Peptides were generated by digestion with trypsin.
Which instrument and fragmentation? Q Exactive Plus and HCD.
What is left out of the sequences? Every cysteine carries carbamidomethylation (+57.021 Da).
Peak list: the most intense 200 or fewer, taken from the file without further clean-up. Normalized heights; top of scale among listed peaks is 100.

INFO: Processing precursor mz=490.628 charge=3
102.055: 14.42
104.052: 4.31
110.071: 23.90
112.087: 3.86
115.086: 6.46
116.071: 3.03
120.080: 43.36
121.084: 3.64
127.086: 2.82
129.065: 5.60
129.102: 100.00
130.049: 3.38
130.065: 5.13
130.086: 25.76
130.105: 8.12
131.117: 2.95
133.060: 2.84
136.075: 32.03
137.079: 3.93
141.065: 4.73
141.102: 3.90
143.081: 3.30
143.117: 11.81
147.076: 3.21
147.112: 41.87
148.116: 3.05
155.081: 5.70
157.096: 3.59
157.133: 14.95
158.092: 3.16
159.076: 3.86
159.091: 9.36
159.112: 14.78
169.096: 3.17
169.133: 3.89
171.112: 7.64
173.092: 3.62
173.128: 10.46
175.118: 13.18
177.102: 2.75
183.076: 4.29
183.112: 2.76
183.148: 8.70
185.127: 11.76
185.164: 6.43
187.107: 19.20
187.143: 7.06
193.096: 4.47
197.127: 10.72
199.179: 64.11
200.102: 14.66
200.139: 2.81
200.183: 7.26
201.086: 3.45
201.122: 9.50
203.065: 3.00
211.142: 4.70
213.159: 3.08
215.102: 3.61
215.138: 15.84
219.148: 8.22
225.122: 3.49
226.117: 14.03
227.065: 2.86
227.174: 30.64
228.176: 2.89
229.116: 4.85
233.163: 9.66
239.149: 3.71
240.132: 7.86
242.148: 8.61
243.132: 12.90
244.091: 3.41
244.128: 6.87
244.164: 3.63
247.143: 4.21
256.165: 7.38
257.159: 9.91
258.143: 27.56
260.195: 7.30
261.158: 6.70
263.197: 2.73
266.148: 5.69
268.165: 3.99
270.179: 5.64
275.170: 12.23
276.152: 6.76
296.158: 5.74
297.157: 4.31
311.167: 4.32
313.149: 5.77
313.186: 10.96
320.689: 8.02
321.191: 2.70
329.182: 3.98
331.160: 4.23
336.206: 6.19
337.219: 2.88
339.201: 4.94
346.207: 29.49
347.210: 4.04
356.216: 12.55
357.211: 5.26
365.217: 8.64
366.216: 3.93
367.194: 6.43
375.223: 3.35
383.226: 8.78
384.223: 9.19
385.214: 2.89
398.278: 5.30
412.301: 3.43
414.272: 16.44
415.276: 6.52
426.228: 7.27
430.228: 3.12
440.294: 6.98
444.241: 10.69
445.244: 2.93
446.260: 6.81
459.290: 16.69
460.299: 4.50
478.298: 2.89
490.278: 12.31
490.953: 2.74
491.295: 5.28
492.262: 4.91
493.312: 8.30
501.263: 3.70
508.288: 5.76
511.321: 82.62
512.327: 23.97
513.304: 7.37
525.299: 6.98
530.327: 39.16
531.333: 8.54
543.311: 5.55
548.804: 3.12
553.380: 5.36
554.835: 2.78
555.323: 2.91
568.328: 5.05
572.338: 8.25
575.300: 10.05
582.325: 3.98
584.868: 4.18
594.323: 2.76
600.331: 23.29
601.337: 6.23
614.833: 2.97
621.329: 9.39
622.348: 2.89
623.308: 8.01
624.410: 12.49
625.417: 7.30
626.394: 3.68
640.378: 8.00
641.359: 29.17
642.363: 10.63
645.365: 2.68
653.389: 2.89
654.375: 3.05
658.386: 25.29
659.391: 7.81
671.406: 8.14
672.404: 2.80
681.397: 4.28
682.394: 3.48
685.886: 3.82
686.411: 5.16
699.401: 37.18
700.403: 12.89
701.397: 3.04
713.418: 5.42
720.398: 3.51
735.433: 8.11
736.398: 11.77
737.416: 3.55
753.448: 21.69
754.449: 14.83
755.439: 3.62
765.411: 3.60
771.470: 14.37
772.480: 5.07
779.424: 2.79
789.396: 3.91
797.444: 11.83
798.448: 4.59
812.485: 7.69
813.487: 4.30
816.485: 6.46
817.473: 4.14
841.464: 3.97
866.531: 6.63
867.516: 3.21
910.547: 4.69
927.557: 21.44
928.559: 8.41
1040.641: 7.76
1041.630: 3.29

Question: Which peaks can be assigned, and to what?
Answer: 147.112 is y1 +K | 275.170 is y2 +Q | 346.207 is y3 +A | 459.290 is y4 +L | 530.327 is y5 +A | 658.386 is y6 +Q | 771.470 is y7 +I | 927.557 is y9 +GV | 1040.641 is y10 +L | 584.868 is y11++ +K | 187.107 is b2 +VS | 430.228 is b4 +DK | 543.311 is b5 +L | 600.331 is b6 +G | 699.401 is b7 +V | 812.485 is b8 +I | 129.102 is y1-H2O | 130.086 is y1-NH3 | 257.159 is y2-H2O | 258.143 is y2-NH3 | 329.182 is y3-NH3 | 513.304 is y5-NH3 | 641.359 is y6-NH3 | 169.096 is b2-H2O | 525.299 is b5-H2O | 582.325 is b6-H2O | 159.112 is a2 | 572.338 is a6 | 671.406 is a7 | 735.433 is precursor++ | 256.165 is internal-ALA | 270.179 is internal-LGV | 313.149 is internal-SDK-H2O | 313.186 is internal-IQA | 331.160 is internal-SDK | 357.211 is internal-DKL | 384.223 is internal-QALA | 444.241 is internal-SDKL | 148.116 is y1 isotope | 347.210 is y3 isotope | 445.244 is internal-SDKL isotope | 531.333 is y5 isotope | 601.337 is b6 isotope | 642.363 is y6-NH3 isotope | 659.391 is y6 isotope | 672.404 is a7 isotope | 700.403 is b7 isotope | 772.480 is y7 isotope | 813.487 is b8 isotope | 928.559 is y9 isotope

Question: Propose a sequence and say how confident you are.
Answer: VSDKLGVIQALAQK, near certain